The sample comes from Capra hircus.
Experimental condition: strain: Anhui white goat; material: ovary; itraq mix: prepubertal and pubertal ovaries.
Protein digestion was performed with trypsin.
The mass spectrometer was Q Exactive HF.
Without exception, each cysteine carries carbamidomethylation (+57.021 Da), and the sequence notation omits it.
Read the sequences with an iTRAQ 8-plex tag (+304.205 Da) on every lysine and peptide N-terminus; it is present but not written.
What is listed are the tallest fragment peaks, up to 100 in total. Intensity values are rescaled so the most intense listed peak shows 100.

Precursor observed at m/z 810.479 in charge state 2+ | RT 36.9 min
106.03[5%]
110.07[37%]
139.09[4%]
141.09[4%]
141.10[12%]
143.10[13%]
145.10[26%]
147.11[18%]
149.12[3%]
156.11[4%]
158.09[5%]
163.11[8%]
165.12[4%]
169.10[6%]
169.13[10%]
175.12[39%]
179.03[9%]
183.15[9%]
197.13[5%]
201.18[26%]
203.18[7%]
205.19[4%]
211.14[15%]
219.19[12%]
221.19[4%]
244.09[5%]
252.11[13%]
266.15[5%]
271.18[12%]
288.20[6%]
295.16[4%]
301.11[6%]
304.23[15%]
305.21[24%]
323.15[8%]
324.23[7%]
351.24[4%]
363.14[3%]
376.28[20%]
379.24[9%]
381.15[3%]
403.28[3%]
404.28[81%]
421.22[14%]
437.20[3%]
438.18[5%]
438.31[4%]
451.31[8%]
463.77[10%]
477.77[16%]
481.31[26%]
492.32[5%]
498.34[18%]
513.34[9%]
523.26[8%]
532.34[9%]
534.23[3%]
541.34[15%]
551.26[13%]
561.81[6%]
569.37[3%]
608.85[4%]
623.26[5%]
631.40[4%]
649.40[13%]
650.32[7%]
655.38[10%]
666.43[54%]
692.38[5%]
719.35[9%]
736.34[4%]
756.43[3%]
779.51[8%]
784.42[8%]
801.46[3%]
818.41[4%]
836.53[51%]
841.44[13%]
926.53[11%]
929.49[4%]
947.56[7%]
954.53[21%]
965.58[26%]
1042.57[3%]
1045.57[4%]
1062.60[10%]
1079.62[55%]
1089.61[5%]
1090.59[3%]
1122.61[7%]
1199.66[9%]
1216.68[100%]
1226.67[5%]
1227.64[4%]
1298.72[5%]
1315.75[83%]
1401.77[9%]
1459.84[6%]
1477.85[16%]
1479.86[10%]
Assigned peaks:
m/z 175.12: y_1
m/z 288.20: y_2
m/z 498.34: y_4
m/z 569.37: y_5
m/z 666.43: y_6
m/z 779.51: y_7
m/z 836.53: y_8
m/z 965.58: y_9
m/z 1079.62: y_10
m/z 1216.68: y_11
m/z 608.85: y_11^2
m/z 404.28: b_1
m/z 541.34: b_2
m/z 655.38: b_3
m/z 784.42: b_4
m/z 841.44: b_5
m/z 954.53: b_6
m/z 477.77: b_6^2
m/z 1122.61: b_8
m/z 561.81: b_8^2
m/z 158.09: y_1-NH3
m/z 271.18: y_2-NH3
m/z 481.31: y_4-NH3
m/z 649.40: y_6-NH3
m/z 947.56: y_9-H2O
m/z 1062.60: y_10-NH3
m/z 1199.66: y_11-NH3
m/z 1315.75: b_10-NH3
m/z 376.28: a_1
m/z 513.34: a_2
m/z 756.43: a_4
m/z 926.53: a_6
m/z 801.46: precursor-H2O^2
m/z 169.10: int(PA)
m/z 183.15: int(LP-CO)
m/z 211.14: int(LP)
m/z 244.09: int(NE)
m/z 252.11: int(HN)
m/z 266.15: int(PAP)
m/z 301.11: int(NEG)
m/z 324.23: int(PII)
m/z 363.14: int(HNE-H2O)
m/z 379.24: int(LPAP)
m/z 381.15: int(HNE)
m/z 438.18: int(HNEG)
m/z 492.32: int(PAPII)
m/z 110.07: imm. H
Likeliest peptide: VHNEGLPAPIIR (confident, 99%)
PTMs: only the fixed ones
Matched intensity: 68%
Bonds covered: 10 of 11
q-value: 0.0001
Neutral mass: 1618.943 Da